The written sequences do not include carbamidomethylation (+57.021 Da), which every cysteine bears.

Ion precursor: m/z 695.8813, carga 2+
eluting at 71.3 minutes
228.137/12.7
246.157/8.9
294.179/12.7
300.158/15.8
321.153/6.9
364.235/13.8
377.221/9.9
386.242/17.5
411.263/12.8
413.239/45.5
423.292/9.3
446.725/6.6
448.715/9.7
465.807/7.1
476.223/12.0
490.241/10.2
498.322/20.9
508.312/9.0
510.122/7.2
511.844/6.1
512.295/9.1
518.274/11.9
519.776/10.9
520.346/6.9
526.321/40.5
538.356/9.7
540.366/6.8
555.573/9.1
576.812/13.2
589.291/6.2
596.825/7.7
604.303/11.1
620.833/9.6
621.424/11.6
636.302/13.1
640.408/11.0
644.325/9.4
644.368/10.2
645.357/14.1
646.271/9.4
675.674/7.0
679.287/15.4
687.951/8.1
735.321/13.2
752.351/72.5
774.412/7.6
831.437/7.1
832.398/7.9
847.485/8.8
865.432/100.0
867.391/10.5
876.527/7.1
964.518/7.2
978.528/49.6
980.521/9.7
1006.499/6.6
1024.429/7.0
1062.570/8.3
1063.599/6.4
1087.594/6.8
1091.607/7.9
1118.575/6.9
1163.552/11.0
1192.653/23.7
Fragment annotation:
589.29,y5
752.35,y6
865.43,y7
978.53,y8
1091.61,y9
1192.65,y10
596.83,y10++
645.36,y11++
300.16,b3
413.24,b4
526.32,b5
735.32,y6-NH3
508.31,b5-H2O
538.36,internal PTLIL
Interpretation: TPTLILYGELDR (prob. 99%)
PTMs: none; Formula: C63H103N15O20; Theoretical neutral mass: 1389.7504 Da; Bonds covered: 7 of 11; From protein: Protein ABHD14A (ABHD14A, E1BDS4); Taxon: Bos taurus

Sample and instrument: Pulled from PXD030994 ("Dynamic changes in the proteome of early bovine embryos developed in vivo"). Sample from Bos taurus. Digestion enzyme: trypsin. Mass spectrometer used: timsTOF Pro.